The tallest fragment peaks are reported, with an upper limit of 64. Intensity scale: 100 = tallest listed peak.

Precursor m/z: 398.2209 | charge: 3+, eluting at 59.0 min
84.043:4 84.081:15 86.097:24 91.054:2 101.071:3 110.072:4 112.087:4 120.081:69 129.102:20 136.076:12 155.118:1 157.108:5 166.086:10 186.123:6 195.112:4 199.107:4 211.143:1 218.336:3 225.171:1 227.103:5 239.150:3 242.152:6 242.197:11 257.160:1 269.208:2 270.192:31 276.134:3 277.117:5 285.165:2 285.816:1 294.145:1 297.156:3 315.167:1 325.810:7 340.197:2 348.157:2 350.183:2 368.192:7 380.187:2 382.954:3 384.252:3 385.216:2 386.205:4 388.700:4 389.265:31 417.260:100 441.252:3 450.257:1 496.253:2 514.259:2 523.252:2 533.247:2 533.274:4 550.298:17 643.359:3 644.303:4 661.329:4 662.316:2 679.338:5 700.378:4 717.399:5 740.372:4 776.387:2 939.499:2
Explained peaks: y1 at 166.086, y2 at 294.145, y5 at 550.298, y6 at 679.338, y7 at 776.387, y7++ at 388.700, b2 at 270.192, b3 at 417.260, b5 at 643.359, b6 at 700.378, b8++ at 450.257, y2-H2O at 276.134, y2-NH3 at 277.117, y3-NH3 at 348.157, y5-NH3 at 533.274, y6-H2O at 661.329, y6-NH3 at 662.316, y7-NH3++ at 380.187, b8-H2O++ at 441.252, a2 at 242.197, a3 at 389.265, int(GK) at 186.123, int(PE-CO) at 199.107, int(PE) at 227.103, int(GKA) at 257.160, int(EGK-H2O) at 297.156, int(EGK) at 315.167, int(GKAQ) at 385.216, int(EGKA) at 386.205, E-H2O immonium at 84.043, K-NH3 immonium at 84.081, L/I immonium at 86.097, Q immonium at 101.071, R-NH3 immonium at 112.087, F immonium at 120.081
Best match: RIFPEGKAQF - very high, 99%
PTMs: none | Formula: C56H85N15O14 | Calculated mass: 1191.6400 Da | Error: +0.7 ppm | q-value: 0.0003 | From protein: Egl nine homolog 1 (EGLN1, Q9GZT9) | Protein's organism: Homo sapiens

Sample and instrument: Species sampled: Homo sapiens. Conditions of this sample: extract: MHC class I immunoprecipitated peptides. No protease digestion was performed before the peptides were measured. Data were collected on orbitrap.